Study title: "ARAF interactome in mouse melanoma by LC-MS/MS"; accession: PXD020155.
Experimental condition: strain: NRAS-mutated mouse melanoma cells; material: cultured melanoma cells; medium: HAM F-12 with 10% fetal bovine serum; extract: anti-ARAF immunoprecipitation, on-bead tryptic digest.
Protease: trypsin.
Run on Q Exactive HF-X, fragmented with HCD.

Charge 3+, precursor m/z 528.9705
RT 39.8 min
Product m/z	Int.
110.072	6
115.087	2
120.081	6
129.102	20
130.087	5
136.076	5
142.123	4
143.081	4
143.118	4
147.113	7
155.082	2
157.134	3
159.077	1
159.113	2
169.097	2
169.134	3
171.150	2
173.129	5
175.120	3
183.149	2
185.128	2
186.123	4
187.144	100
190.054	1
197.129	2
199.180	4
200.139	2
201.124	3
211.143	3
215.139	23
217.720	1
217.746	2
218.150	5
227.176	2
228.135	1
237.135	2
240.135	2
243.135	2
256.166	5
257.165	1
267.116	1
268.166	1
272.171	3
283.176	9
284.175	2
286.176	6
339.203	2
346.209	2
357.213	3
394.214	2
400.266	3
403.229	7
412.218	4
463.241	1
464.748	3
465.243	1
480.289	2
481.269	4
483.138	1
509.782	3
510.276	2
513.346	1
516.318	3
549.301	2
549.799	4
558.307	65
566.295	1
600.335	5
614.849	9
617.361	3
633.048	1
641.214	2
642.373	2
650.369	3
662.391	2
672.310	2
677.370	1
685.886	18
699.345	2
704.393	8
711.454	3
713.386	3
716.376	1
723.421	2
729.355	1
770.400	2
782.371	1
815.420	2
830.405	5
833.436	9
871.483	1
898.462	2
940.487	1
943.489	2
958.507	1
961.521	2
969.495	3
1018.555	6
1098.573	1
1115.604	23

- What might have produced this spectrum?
  TIAALPGKESTLGQAK, probability 99%

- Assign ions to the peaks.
  187.144 = a2 | 558.307 = y11²⁺ | 1115.604 = y11 | 215.139 = b2 | 129.102 = y1-H2O | 685.886 = y14²⁺ | 283.176 = int. PGK | 614.849 = y12²⁺ | 833.436 = y8 | 704.393 = y7 | 147.113 = y1 | 403.229 = y4 | 286.176 = b3 | 1018.555 = y10 | 218.150 = y2 | 256.166 = int. IAA | 600.335 = y6-NH3 | 130.087 = y1-NH3 | 143.081 = int. AA | 186.123 = int. GK | 481.269 = y9²⁺ | 549.799 = y11-NH3²⁺ | 412.218 = int. PGKE | 509.782 = y10²⁺ | 211.143 = int. LP | 617.361 = y6 | 516.318 = y5 | 201.124 = y2-NH3 | 650.369 = y13²⁺ | 357.213 = b4 | 157.134 = int. IA-CO | 549.301 = y11-H2O²⁺ | 115.087 = int. AA-CO | 155.082 = int. PG | 197.129 = b2-H2O | 200.139 = y2-H2O | 185.128 = int. IA | 339.203 = b4-H2O | 815.420 = y8-H2O | 183.149 = int. LP-CO | 346.209 = y3 | 268.166 = b3-H2O | 1098.573 = y11-NH3 | 677.370 = y14-NH3²⁺

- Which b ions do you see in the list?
  b2, b3 and b4.

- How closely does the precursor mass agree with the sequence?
  The theoretical m/z is 528.9700, which gives an error of +0.9 ppm.

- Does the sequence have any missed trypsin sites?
  It contains 1, located after K8.

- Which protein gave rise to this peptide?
  Protein deacetylase HDAC6 (Hdac6, Q9Z2V5), residues 881 to 896.